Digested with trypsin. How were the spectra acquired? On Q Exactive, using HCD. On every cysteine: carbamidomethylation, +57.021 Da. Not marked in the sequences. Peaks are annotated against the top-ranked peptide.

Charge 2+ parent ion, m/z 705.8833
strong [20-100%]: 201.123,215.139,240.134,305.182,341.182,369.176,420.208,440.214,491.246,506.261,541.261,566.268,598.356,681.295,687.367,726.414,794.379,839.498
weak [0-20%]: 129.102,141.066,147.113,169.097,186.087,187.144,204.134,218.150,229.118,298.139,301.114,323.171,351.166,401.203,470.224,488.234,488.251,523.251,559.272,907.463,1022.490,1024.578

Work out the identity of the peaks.
147.113 is y1 +K | 204.134 is y2 +G | 598.356 is y6 | 726.414 is y8 +GA | 839.498 is y9 +L | 1024.578 is y11 +GQ | 229.118 is b2 +EV | 129.102 is y1-H2O | 298.139 is b3-H2O | 369.176 is b4-H2O | 201.123 is a2 | 323.171 is GAPP internal

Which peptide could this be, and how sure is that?
EVSAGQLGAPPTVGK (0.99)
Likely interfering peptide: GGADSNLIDGGYNR (2+, m/z 704.83): 186.087 is b3 | 301.114 is b4 | 566.268 is y5 | 681.295 is y6 | 794.379 is y7 | 907.463 is y8